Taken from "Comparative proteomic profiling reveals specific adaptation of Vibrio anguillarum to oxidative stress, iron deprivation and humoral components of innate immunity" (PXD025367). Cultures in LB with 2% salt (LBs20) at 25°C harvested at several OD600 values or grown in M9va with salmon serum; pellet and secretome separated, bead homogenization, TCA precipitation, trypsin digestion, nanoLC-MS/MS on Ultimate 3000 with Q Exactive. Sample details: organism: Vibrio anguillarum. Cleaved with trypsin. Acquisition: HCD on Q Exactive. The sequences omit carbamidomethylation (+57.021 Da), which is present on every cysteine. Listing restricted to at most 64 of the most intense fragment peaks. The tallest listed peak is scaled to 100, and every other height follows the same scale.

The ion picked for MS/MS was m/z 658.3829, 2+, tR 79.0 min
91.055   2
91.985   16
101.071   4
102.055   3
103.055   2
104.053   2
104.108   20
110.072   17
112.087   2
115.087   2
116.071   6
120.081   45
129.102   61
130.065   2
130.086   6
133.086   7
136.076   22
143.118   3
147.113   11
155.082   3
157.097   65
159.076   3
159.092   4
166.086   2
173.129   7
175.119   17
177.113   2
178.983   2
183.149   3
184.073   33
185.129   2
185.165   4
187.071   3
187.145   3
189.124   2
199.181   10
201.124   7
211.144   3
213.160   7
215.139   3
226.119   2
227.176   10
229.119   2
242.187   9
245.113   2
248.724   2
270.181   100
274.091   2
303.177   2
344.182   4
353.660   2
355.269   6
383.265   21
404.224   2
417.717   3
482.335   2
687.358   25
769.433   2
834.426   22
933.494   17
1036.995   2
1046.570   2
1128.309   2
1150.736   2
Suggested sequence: [+43.0058]-LLIVFPWTQR
ID confidence: 0.90
Modifications: carbamylation on the N-terminus
Calculated monoisotopic mass: 1314.7448 Da
Precursor mass error: +4.9 ppm
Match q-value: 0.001
Neutral mass: 1314.751 Da
Residues the ladder does not order: P6-W7
Fragment annotation:
| m/z | ion |
|---|---|
| 101.07 | imm. Q |
| 112.09 | imm. R-NH3 |
| 120.08 | imm. F |
| 129.10 | a1 |
| 157.10 | b1 |
| 159.09 | imm. W |
| 175.12 | y1 |
| 185.17 | int(IV-CO) |
| 199.18 | int(LI-CO) |
| 213.16 | int(IV) |
| 227.18 | int(LI) |
| 242.19 | a2 |
| 270.18 | b2 |
| 303.18 | y2 |
| 344.18 | y5++ |
| 355.27 | a3 |
| 383.27 | b3 |
| 404.22 | y3 |
| 417.72 | y6++ |
| 482.34 | b4 |
| 687.36 | y5 |
| 834.43 | y6 |
| 933.49 | y7 |
| 1046.57 | y8 |